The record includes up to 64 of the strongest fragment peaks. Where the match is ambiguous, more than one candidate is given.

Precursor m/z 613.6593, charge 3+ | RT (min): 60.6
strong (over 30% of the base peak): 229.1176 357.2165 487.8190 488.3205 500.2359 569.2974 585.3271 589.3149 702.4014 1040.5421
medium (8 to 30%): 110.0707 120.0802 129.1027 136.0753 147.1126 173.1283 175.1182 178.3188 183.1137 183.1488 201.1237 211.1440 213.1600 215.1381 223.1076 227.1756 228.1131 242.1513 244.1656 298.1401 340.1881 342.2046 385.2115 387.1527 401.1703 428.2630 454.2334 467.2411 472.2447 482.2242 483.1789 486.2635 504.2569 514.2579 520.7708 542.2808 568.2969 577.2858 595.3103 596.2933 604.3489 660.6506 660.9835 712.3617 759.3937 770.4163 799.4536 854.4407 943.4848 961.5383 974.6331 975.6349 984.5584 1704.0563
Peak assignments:
ion	m/z
b2-NH3++	120.0802
y1-H2O	129.1027
y1	147.1126
internal SPSE	401.1703
y9++	472.2447
y10++	520.7708
y11++	569.2974
b5	589.3149
b6	702.4014
y7	759.3937
b7	799.4536
y9	943.4848
y10	1040.5421
Peptide call: RVAFDLPPPSPSEDALK [probable]
Mods: none; Calculated monoisotopic mass: 1837.9574 Da; Explained intensity: 28%; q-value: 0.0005; From protein: DUF3835 domain-containing protein (FGENESH: predicted gene_8.35, A0A0K3CF43); Position in protein: 418-434; Species: Rhodotorula toruloides; Order taken from the database: R1-D5, P9-S10, P11-L16

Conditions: The study's record names Yarrowia lipolytica and Rhodotorula toruloides. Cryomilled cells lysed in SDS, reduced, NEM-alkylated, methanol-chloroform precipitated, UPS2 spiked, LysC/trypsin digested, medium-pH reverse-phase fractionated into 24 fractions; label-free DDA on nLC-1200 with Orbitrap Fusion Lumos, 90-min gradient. Sample details: strain: IFO0880; material: cells; method: label-free data-dependent acquisition, Orbitrap Fusion Lumos. Protein cleavage by trypsin. Which fragmentation method? HCD.